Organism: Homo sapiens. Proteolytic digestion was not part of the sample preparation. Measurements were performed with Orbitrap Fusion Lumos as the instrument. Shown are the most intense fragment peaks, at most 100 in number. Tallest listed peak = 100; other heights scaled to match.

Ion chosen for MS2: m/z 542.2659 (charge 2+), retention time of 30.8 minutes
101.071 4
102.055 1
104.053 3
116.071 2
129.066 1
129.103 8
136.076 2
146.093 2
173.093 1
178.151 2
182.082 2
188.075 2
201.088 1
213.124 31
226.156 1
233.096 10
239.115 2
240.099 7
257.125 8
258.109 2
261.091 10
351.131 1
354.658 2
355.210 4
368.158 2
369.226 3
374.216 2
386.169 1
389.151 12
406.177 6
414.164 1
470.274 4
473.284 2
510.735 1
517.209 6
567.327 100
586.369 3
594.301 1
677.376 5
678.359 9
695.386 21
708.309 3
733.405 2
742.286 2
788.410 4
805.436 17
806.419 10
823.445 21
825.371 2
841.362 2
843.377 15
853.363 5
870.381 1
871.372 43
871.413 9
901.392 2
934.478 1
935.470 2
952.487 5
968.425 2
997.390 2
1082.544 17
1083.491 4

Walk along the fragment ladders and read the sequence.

With a charge of 2+, the precursor at m/z 542.2659 amounts to 1082.517 Da as a neutral molecule.

y series read C-terminus first; origin at water plus a proton (19.018):
y1 116.071: +97.053 = P
y2 213.124: +97.053 = P
y3 369.226: +156.102 = R
y4 470.274: +101.048 = T
y5 567.327: +97.053 = P
y6 695.386: +128.059 = Q
y7 823.445: +128.059 = Q
y8 952.487: +129.042 = E
Mass difference, last y ion to MH+: 131.04 = M

b series, N-terminal end first, starting from the mass of a proton (1.007):
b2 261.091: +260.084 = possibly E + M
b3 389.151: +128.060 = Q
b4 517.209: +128.058 = Q
b ion 871.413: +354.204 = a gap that this step does not resolve
Remainder from the last b ion to MH+ minus water: 194.10 = possibly P + P

The peptide assignment is MEQQPTRPP, for which the calculated mass is 1082.518 Da.

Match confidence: 99%
Peak assignments: y1 = 116.071; y2 = 213.124; y3 = 369.226; y4 = 470.274; y5 = 567.327; y6 = 695.386; y7 = 823.445; y8 = 952.487; b2 = 261.091; b3 = 389.151; b4 = 517.209; b7 = 871.413; y6-H2O = 677.376; y6-NH3 = 678.359; y7-H2O = 805.436; y7-NH3 = 806.419; y8-H2O = 934.478; y8-NH3 = 935.470; a2 = 233.096; internal EQ-H2O = 240.099; internal QQ = 257.125; internal EQ = 258.109; internal PTR = 355.210; internal EQQ-H2O = 368.158; internal EQQ = 386.169; immonium Q = 101.071; immonium E = 102.055; immonium M = 104.053